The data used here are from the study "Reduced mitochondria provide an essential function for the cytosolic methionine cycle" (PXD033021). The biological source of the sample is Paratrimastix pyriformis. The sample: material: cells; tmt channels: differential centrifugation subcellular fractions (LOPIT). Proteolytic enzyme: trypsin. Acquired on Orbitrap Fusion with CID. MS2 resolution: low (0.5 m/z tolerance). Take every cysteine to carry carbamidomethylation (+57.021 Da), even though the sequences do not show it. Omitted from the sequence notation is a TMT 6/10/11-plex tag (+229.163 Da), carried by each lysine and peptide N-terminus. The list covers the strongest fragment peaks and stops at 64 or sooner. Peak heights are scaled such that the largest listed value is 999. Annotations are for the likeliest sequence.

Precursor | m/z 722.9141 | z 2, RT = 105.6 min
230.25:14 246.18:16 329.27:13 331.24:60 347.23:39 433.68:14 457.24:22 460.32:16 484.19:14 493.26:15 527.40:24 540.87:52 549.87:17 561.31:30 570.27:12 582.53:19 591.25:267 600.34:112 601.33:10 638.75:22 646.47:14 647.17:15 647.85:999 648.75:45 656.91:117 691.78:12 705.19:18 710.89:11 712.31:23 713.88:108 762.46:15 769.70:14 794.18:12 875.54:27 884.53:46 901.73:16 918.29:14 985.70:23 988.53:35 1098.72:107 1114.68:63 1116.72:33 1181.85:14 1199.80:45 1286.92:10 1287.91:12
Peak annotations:
ion	m/z
y2	246.18
y3	347.23
y4	460.32
y5	561.31
y11	1114.68
b1	331.24
b3	527.40
b5	712.31
b7	884.53
b8	985.70
b9	1098.72
b10	1199.80
precursor-H2O²⁺	713.88
Ranking: {"TPVGQTATLTLN": 0.99}
PTMs: only the fixed ones
Chemical formula: C60[13C]4H110N15[15N]O21
Precursor error: +0.0 ppm
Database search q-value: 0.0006
From protein: EGF-like domain-containing protein (PAPYR_5067, A0ABQ8UM10)
Measured neutral mass: 1443.814 Da
Termini: one end was not made by the enzyme
Stretches of unproven order: P2-V3, G4-Q5, T6-A7, L11-N12